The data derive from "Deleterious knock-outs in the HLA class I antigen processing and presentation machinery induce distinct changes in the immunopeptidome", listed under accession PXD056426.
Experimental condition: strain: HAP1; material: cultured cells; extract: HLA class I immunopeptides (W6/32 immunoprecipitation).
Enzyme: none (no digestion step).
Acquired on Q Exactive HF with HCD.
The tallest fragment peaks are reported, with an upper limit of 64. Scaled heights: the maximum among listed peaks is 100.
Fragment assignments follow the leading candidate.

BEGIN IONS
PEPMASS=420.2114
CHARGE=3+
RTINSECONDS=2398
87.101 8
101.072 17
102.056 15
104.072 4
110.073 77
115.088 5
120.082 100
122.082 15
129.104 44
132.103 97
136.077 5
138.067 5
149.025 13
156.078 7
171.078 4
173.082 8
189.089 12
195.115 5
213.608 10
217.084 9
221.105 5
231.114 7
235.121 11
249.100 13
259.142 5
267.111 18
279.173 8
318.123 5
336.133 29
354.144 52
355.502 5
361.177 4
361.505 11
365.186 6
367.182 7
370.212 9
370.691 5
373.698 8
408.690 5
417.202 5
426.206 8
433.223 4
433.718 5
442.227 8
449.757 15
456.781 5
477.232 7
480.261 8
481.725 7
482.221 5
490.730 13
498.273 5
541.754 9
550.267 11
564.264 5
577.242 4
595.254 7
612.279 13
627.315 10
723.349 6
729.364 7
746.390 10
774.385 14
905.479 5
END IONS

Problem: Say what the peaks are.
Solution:
* 101.072 = Q immonium
* 102.056 = E immonium
* 110.073 = H immonium
* 120.082 = F immonium
* 132.103 = y1
* 189.089 = a2
* 217.084 = b2
* 235.121 = internal HP
* 249.100 = internal EH-18
* 267.111 = internal EH
* 279.173 = y2
* 336.133 = b3-18
* 354.144 = b3
* 370.212 = internal PGSK
* 417.202 = b8-18^2
* 426.206 = b8^2
* 481.725 = b9-18^2
* 482.221 = b9-17^2
* 490.730 = b9^2
* 498.273 = internal PGSKQ
* 564.264 = b10^2
* 577.242 = b6-18
* 595.254 = b6
* 627.315 = internal PGSKQE
* 723.349 = b7
* 905.479 = y8

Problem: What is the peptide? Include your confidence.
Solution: SEHPGSKQEFL
Conf.: 99%

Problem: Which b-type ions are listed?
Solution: b2, b3, b6, b7, b8, b9 and b10.